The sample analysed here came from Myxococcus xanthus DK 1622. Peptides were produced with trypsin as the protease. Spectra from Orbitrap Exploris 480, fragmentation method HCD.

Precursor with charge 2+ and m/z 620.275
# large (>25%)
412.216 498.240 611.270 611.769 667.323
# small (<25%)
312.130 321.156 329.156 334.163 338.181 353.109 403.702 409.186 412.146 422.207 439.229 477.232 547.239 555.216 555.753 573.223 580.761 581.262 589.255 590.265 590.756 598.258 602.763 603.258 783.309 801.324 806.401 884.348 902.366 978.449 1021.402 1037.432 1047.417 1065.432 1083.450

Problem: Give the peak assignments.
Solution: y2 338.181 | y3 439.229 | y5 667.323 | y5^2+ 334.163 | y6^2+ 412.216 | y8^2+ 498.240 | y9^2+ 555.753 | b5 573.223 | b7 801.324 | b8 902.366 | b9 1065.432 | y2-17 321.156 | y3-17 422.207 | y6-17 806.401 | y6-17^2+ 403.702 | y8-17 978.449 | y9-17^2+ 547.239 | b5-18 555.216 | b7-18 783.309 | b8-18 884.348 | b9-18 1047.417 | a9 1037.432 | parent-18^2+ 611.270 | internal GDR 329.156 | parent-18^2+ 13C 611.769

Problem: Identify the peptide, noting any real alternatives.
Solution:
1. EDGDRPMTYR | 0.99

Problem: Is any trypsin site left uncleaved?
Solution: No missed cleavages.

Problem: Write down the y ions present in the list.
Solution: y2, y3, y5, y6, y8 and y9.